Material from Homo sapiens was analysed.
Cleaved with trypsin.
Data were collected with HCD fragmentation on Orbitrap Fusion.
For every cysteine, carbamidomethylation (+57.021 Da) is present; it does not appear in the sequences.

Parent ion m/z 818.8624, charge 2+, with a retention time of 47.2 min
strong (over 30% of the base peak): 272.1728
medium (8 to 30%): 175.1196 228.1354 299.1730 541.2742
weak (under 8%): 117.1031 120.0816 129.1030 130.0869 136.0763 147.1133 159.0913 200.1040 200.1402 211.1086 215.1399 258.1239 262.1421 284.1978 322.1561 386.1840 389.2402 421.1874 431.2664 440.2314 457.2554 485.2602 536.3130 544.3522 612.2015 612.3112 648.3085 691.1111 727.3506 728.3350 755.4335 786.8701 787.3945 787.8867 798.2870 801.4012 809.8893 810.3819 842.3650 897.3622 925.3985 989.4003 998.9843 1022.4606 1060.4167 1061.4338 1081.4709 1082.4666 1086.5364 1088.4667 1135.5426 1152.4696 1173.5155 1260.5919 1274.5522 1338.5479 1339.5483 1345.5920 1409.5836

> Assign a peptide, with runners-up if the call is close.
VQAWYM(ox)DDAPGDPR (0.99)

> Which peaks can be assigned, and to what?
ion	m/z
y1	175.1196
y2	272.1728
y5	541.2742
y6	612.3112
y8	842.3650
y9	989.4003
y10	1152.4696
y11	1338.5479
y12	1409.5836
b2	228.1354
b3	299.1730
b5	648.3085
y9-CH4SO	925.3985
y10-CH4SO	1088.4667
y11-CH4SO	1274.5522
y12-CH4SO	1345.5920
b2-NH3	211.1086
a2	200.1402
internal QA	200.1040
internal AW	258.1239
internal QAW	386.1840
internal AWY	421.1874
imm Y	136.0763
imm W	159.0913
y11 iso1	1339.5483

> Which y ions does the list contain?
y1, y2, y5, y6, y8, y9, y10, y11 and y12.

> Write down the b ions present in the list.
b2, b3 and b5.

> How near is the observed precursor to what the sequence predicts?
Against the calculated m/z of 818.8567, the error is +7.0 ppm.